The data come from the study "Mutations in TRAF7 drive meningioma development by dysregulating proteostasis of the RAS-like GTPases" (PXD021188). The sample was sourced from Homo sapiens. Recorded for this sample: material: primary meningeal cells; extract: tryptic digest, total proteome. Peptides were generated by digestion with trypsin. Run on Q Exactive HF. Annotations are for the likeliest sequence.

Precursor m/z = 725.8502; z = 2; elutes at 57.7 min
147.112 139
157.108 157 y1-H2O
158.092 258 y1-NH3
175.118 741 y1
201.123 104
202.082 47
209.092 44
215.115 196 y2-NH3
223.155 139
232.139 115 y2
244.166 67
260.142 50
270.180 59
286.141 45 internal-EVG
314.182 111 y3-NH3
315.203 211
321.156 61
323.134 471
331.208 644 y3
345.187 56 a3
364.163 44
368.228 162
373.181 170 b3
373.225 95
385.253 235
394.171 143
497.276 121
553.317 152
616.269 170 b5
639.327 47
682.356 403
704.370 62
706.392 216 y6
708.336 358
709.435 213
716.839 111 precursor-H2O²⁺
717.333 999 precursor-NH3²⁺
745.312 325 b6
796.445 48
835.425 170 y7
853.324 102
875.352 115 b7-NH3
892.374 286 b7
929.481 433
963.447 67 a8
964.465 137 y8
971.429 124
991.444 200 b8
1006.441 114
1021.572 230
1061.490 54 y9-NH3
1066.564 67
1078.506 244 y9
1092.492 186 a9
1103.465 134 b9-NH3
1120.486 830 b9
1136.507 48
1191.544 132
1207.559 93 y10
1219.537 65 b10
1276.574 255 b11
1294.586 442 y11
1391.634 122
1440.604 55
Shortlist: {"RSENEEFVEVGR": "99%"}
Mods: none | Calculated monoisotopic mass: 1449.6848 Da | Error: +0.7 ppm | Matched intensity: 61% | Cleavages seen: 11 of 11 | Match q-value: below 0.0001 | Protein match: cAMP-dependent protein kinase type I-alpha regulatory subunit (PRKAR1A, P10644) | Protein's organism: Homo sapiens | Observed mass: 1449.686 Da | Order taken from the database: none